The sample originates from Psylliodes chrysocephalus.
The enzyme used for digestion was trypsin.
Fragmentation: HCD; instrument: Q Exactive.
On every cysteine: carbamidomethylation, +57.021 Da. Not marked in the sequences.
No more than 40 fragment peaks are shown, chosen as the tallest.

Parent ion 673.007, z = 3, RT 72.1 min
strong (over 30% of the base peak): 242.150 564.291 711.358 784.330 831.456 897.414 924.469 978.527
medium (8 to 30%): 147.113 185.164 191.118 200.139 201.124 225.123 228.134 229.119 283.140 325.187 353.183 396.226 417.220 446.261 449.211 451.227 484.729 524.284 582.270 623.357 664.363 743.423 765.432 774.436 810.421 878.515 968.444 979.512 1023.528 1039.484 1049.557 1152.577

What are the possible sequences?
HEALMSDLAAFGNTIDALK (0.99)

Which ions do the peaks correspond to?
b(7)+ = 784.330, y(8)+ = 831.456, y(9)+ = 978.527, b(8)+ = 897.414, b(10)+ = 1039.484, b(8)++ = 449.211, y(1)+ = 147.113, y(10)+ = 1049.557, b(4)+ = 451.227, b(5)+ = 582.270, b(9)+ = 968.444, internal DL-CO = 201.124, b(9)++ = 484.729, y(4)+ = 446.261, y(7)+ = 774.436, internal DL = 229.119

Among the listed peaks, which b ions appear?
b4, b5, b7, b8, b9 and b10.

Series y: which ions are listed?
y1, y4, y7, y8, y9 and y10.

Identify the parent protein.
Spectrin alpha chain (PSYICH_LOCUS6512, A0A9P0G8J2), residues 936 to 954.